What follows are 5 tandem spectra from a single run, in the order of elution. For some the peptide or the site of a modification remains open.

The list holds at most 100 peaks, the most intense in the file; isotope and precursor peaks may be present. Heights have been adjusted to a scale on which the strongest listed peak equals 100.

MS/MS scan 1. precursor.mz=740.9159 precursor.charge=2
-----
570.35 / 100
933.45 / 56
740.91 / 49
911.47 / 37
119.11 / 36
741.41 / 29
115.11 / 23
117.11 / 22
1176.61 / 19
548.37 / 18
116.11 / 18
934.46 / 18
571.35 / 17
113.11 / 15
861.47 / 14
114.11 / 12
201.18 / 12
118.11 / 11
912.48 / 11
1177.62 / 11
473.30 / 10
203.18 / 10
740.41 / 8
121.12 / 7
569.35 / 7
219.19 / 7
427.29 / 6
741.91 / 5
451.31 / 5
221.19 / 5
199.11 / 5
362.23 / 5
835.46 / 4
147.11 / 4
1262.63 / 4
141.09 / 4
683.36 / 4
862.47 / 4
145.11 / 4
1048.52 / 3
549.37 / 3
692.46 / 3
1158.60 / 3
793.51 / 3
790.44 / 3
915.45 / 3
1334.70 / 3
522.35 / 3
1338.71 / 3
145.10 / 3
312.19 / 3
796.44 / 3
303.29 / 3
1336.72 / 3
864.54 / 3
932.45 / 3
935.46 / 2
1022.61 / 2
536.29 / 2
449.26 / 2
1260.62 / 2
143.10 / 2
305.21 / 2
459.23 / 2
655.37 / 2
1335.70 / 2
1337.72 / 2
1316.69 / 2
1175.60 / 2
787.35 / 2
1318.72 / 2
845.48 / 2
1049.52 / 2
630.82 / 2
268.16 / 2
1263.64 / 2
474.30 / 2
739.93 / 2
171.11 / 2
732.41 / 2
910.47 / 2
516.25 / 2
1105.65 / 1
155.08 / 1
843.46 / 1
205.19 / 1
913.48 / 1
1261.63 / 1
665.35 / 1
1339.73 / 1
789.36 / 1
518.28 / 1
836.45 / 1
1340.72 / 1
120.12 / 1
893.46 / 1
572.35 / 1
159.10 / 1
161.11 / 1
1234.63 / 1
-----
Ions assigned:
ion	m/z
y1 +K(+304.21)	451.31
y2 +P	548.37
b1 +(+304.21)-G	362.23
b2 +S	449.26
b3 +S	536.29
b4 +F	683.36
b5 +L	796.44
b6 +D(+21.98)	933.45
b3-H2O	518.28
b4-H2O	665.35
b6-H2O	915.45
a4	655.37
parent^2+	740.91
tag ion	305.21
reporter	113.11
reporter	114.11
reporter	115.11
reporter	116.11
reporter	117.11
reporter	118.11
reporter	119.11
reporter	120.12
reporter	121.12
y2 iso1	549.37
parent^2+ iso1	741.41
parent^2+ iso2	741.91
b6 iso1	934.46
b6 iso2	935.46
Peptide call: (+304.21)-GSSFLDPK(+304.21) with a sodium ion in place of a proton (+21.982 Da) (unlocalised) [90%]

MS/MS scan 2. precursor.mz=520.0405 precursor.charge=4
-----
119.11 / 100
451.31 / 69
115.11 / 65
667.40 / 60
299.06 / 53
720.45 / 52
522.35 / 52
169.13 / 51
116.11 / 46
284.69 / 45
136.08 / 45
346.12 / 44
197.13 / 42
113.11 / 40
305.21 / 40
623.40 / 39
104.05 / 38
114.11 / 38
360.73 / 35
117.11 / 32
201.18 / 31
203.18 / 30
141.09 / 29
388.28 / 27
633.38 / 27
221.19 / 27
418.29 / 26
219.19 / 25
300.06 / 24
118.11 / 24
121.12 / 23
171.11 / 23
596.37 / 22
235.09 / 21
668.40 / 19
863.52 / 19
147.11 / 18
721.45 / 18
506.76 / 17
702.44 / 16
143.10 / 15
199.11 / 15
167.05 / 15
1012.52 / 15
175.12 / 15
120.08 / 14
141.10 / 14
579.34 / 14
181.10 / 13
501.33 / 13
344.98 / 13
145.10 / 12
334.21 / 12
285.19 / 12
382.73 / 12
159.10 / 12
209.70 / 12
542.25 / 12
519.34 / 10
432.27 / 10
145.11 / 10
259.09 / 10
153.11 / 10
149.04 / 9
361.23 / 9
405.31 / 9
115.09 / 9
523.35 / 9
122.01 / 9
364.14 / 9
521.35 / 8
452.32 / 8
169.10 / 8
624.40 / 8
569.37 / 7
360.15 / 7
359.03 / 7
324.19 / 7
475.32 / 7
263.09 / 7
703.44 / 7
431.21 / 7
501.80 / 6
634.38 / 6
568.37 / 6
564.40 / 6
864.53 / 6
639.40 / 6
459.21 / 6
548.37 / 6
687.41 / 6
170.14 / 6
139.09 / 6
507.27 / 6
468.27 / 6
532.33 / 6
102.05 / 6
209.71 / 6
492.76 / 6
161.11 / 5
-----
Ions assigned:
ion	m/z
y1 +K(+304.21)	451.31
y2 +A	522.35
y3 +T	623.40
y4 +P	720.45
y4^2+	360.73
b2 +K(+304.21)Y	596.37
b3 +A	667.40
b3^2+	334.21
b4^2+ +P	382.73
b5 +V	863.52
b5^2+	432.27
b6 +C(+45.99)	1012.52
b6^2+	506.76
y4-H2O	702.44
b2-NH3	579.34
a1	405.31
a2	568.37
a3	639.40
internal PVC(+45.99)	346.12
internal C(+45.99)IT	364.14
internal PVC(+45.99)I	459.21
M immonium	104.05
Y immonium	136.08
reporter	113.11
reporter	114.11
reporter	115.11
reporter	116.11
reporter	117.11
reporter	118.11
reporter	119.11
reporter	121.12
y4^2+ iso1	361.23
y1 iso1	452.32
b6^2+ iso1	507.27
y2 iso1	523.35
y3 iso1	624.40
b3 iso1	668.40
y4-H2O iso1	703.44
y4 iso1	721.45
b5 iso1	864.53
Peptide call: K(+304.21)YAPVC(+45.99)ITMPTAK(+304.21) [80%] or (+304.21)-KYAPVC(+45.99)ITMPTAK(+304.21) [20%]
Localization is not certain.

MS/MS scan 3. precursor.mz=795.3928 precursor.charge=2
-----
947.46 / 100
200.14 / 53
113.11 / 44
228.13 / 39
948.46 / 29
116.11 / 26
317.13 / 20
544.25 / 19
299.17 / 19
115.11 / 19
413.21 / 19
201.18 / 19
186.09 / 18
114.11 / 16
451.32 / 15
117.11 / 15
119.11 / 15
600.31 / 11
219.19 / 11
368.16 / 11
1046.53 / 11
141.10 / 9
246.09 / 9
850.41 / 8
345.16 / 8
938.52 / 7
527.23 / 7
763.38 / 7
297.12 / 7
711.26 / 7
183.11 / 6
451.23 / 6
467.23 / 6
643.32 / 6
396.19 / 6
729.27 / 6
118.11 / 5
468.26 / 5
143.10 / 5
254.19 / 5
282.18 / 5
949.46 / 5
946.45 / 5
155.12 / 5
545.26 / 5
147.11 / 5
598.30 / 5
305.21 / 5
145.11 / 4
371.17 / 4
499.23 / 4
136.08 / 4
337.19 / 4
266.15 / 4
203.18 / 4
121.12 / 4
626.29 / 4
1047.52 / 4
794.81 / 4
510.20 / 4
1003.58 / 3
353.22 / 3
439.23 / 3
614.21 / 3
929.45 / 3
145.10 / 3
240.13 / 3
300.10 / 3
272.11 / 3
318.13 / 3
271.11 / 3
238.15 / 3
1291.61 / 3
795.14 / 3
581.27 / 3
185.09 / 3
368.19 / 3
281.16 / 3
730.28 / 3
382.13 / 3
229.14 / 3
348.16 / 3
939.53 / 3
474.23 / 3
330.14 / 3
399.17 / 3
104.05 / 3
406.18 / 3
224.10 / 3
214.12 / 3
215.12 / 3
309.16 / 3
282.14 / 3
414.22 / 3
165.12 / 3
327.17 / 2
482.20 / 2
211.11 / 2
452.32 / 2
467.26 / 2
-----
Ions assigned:
ion	m/z
y1 +K(+304.21)	451.32
y2 +C(+45.99)	600.31
y3 +Y	763.38
y4 +S	850.41
y5 +P	947.46
y5^2+	474.23
y6 +V	1046.53
y8 +NM	1291.61
b2 +NI	228.13
b3 +A	299.17
b4 +N	413.21
b5 +M	544.25
b6 +V	643.32
y5-H2O	929.45
b2-NH3	211.11
b3-H2O	281.16
b3-NH3	282.14
b4-NH3	396.19
b5-NH3	527.23
b6-NH3	626.29
a2	200.14
internal PS	185.09
internal AN	186.09
internal NM	246.09
internal ANM	317.13
internal PSY-H2O	330.14
internal NMV	345.16
internal PSY	348.16
M immonium	104.05
Y immonium	136.08
tag ion	305.21
reporter	113.11
reporter	114.11
reporter	115.11
reporter	116.11
reporter	117.11
reporter	118.11
reporter	119.11
reporter	121.12
b2 iso1	229.14
internal ANM iso1	318.13
b4 iso1	414.22
y1 iso1	452.32
b5 iso1	545.26
y5 iso1	948.46
y5 iso2	949.46
y6 iso1	1047.52
Peptide call: NIANMVPSYC(+45.99)K(+304.21) [99%]

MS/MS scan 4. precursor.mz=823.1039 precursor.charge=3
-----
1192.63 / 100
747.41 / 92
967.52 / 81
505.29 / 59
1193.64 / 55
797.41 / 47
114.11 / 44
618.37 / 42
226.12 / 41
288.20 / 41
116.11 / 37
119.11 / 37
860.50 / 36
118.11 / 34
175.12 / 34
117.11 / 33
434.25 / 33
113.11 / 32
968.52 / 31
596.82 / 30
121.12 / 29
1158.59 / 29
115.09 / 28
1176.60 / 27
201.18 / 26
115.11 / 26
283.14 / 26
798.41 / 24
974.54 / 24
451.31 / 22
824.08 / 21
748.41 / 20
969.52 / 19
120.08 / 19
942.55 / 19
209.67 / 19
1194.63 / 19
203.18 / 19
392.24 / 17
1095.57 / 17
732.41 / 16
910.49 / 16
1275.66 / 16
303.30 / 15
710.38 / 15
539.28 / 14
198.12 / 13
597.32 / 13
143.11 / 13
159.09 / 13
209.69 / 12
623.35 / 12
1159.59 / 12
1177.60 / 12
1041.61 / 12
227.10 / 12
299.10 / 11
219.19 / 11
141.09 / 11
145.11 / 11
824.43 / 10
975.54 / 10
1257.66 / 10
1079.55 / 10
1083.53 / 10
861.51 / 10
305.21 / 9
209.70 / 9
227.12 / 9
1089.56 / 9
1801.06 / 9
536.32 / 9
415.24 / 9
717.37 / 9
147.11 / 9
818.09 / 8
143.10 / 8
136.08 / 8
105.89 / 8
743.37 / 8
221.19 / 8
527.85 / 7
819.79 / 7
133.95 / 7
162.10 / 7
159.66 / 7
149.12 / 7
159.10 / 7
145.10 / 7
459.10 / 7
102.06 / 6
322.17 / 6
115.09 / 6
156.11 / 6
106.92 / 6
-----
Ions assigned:
ion	m/z
y1 +R	175.12
y4 +IFT	536.32
y5 +S	623.35
y6 +S	710.38
y7 +S	797.41
y8 +L	910.49
y9 +G	967.52
y10 +Q	1095.57
y11 +P	1192.63
y11^2+	596.82
b1 +(+304.21)-E	434.25
b2 +A	505.29
b3 +I	618.37
b4 +E	747.41
b5 +I	860.50
b6 +N	974.54
b7 +N(+0.98)	1089.56
b8 +S	1176.60
b9 +V	1275.66
y10-H2O^2+	539.28
b8-H2O	1158.59
b9-H2O	1257.66
internal PQ-CO	198.12
internal PQ	226.12
internal PQG	283.14
E immonium	102.06
tag ion	305.21
reporter	113.11
reporter	114.11
reporter	115.11
reporter	116.11
reporter	117.11
reporter	118.11
reporter	119.11
reporter	121.12
internal PQ iso1	227.12
y11^2+ iso1	597.32
b4 iso1	748.41
y7 iso1	798.41
b5 iso1	861.51
y9 iso1	968.52
y9 iso2	969.52
b6 iso1	975.54
b8-H2O iso1	1159.59
b8 iso1	1177.60
y11 iso1	1193.64
Peptide call: (+304.21)-EAIEINN(+0.98)SVPQGLSSSIFTR [98%]

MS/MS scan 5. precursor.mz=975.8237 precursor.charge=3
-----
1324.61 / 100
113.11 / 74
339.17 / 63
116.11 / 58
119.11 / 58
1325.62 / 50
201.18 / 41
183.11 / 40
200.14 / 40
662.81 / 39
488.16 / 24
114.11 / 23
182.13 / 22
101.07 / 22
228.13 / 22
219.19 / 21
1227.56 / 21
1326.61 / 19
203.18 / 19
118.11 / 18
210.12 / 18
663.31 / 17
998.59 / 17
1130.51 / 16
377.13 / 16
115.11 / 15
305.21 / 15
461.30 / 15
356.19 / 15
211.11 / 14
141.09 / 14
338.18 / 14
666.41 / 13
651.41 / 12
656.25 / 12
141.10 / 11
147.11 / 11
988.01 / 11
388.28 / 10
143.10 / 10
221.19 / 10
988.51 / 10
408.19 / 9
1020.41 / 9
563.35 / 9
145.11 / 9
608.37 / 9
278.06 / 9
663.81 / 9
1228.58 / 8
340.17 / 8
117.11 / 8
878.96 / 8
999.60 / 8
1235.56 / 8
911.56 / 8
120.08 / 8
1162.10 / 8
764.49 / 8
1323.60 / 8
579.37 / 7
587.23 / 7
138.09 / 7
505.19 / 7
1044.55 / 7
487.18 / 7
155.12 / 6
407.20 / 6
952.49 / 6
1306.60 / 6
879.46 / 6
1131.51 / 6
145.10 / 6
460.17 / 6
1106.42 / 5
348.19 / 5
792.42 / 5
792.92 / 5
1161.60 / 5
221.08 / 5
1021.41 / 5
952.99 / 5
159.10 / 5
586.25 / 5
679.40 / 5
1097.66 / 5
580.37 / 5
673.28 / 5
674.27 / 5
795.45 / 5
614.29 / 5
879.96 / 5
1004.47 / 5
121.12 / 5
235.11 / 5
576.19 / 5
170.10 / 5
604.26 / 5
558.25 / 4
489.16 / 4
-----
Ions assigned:
ion	m/z
y3 +GK(+304.21)A	579.37
y4 +S	666.41
y5 +E	795.45
y8 +GC(+45.99)E	1130.51
y9 +P	1227.56
y9^2+	614.29
y10 +P	1324.61
y10^2+	662.81
y11^2+ +K(+304.21)	878.96
y12^2+ +F	952.49
y13^2+ +A	988.01
y14^2+ +I	1044.55
y16^2+ +SF	1161.60
b2 +QV	228.13
b3 +Q	356.19
b4 +C(+45.99)	505.19
b5 +V	604.26
y10-H2O	1306.60
b2-H2O	210.12
b2-NH3	211.11
b3-H2O	338.18
b3-NH3	339.17
b4-H2O	487.18
b4-NH3	488.16
b5-H2O	586.25
b5-NH3	587.23
b6-H2O	673.28
b6-NH3	674.27
b9-H2O	1004.47
b11-H2O^2+	792.42
a1	101.07
a2	200.14
internal SF	235.11
internal QC(+45.99)	278.06
internal SFI	348.19
internal VQC(+45.99)	377.13
internal FK(+304.21)	580.37
internal AFK(+304.21)	651.41
internal IAFK(+304.21)	764.49
tag ion	305.21
reporter	113.11
reporter	114.11
reporter	115.11
reporter	116.11
reporter	117.11
reporter	118.11
reporter	119.11
reporter	121.12
b3-NH3 iso1	340.17
b4-NH3 iso1	489.16
y10^2+ iso1	663.31
y10^2+ iso2	663.81
b11-H2O^2+ iso1	792.92
y11^2+ iso1	879.46
y11^2+ iso2	879.96
y12^2+ iso1	952.99
y13^2+ iso1	988.51
y8 iso1	1131.51
y16^2+ iso1	1162.10
y10 iso1	1325.62
y10 iso2	1326.61
Peptide call: QVQC(+45.99)VSFIAFK(+304.21)PPGC(+45.99)EESGK(+304.21)A [99%]

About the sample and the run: Sample species: Triticum aestivum. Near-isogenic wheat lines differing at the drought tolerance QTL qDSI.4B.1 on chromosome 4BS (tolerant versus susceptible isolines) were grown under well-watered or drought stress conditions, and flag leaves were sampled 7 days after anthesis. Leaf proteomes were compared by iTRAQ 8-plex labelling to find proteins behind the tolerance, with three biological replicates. Sample details: strain: near-isogenic line pair qDSI.4B.1-8; material: flag leaf; time: 7 days after anthesis; fraction: 8. Proteolysis was carried out with trypsin. Tandem mass spectra were obtained on Q Exactive HF.